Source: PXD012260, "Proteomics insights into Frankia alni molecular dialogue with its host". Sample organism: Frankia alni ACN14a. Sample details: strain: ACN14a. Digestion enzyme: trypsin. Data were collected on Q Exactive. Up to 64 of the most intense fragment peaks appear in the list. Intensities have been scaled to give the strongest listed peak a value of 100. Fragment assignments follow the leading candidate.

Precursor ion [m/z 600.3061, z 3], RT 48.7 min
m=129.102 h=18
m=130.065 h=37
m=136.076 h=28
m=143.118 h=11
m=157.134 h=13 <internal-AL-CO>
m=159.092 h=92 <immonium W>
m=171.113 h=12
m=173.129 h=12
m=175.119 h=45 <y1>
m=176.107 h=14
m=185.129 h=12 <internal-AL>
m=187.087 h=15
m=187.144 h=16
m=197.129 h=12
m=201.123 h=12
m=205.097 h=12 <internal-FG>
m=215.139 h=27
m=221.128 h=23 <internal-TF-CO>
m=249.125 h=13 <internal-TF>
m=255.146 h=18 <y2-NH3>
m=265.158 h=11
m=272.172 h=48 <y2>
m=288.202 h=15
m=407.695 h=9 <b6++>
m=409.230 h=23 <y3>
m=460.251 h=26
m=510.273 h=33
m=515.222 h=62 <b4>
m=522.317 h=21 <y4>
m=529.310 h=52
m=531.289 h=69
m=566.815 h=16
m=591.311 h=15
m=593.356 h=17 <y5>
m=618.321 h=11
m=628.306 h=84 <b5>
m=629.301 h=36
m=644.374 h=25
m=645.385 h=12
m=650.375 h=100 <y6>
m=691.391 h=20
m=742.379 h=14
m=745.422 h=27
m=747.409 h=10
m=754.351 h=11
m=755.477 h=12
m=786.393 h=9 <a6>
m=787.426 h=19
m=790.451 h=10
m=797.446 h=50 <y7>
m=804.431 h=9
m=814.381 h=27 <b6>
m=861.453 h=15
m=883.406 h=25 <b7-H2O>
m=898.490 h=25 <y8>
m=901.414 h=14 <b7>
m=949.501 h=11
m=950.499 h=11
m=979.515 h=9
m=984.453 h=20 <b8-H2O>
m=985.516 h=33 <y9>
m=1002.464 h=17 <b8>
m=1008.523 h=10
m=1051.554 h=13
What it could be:
1. RQDDLWSTFGALHPR	99%
Modifications: none
Calculated monoisotopic mass: 1797.8911 Da
Backbone bonds with an ion: 11 of 14
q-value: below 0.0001
Neutral mass: 1797.896 Da